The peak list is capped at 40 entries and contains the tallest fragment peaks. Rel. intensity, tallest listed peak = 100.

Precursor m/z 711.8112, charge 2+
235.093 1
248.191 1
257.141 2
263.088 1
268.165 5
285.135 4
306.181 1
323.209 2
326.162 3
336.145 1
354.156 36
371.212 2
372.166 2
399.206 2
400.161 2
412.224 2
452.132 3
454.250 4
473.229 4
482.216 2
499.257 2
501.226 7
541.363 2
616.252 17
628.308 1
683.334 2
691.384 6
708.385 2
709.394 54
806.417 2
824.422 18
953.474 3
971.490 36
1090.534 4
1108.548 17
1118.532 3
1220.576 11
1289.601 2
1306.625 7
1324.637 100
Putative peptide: S[Phospho]FHFDPLSSGSR[Label:13C(6)] - 99%
Modified residues: phosphorylation on S1 and a heavy SILAC label on R12; Chemical formula: C53[13C]6H86N17O22P; Explained intensity: 58%; Taxon: Homo sapiens; Order not fixed by the main ion series: P6-L7, S9-R12
What each peak is:
235.093 1 unknown
248.191 1 unknown
257.141 2 internal FH-CO
263.088 1 unknown
268.165 5 unknown
285.135 4 internal FH
306.181 1 unknown
323.209 2 unknown
326.162 3 unknown
336.145 1 unknown
354.156 36 b3-H3PO4
371.212 2 unknown
372.166 2 unknown
399.206 2 unknown
400.161 2 internal HFD
412.224 2 y4
452.132 3 b3
454.250 4 unknown
473.229 4 unknown
482.216 2 unknown
499.257 2 y5
501.226 7 b4-H3PO4
541.363 2 unknown
616.252 17 b5-H3PO4
628.308 1 y11(2+)
683.334 2 unknown
691.384 6 y7-H2O
708.385 2 unknown
709.394 54 y7
806.417 2 y8-H2O
824.422 18 y8
953.474 3 y9-H2O
971.490 36 y9
1090.534 4 y10-H2O
1108.548 17 y10
1118.532 3 unknown
1220.576 11 unknown
1289.601 2 unknown
1306.625 7 unknown
1324.637 100 unknown

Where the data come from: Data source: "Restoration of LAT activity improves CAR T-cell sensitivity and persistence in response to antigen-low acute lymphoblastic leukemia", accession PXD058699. Sample from Homo sapiens. Proteins were subjected to digestion with trypsin. MS used: Q Exactive HF-X. These are deconvoluted peaks, so an ion of higher charge, the precursor included, can appear at its 1+ m/z.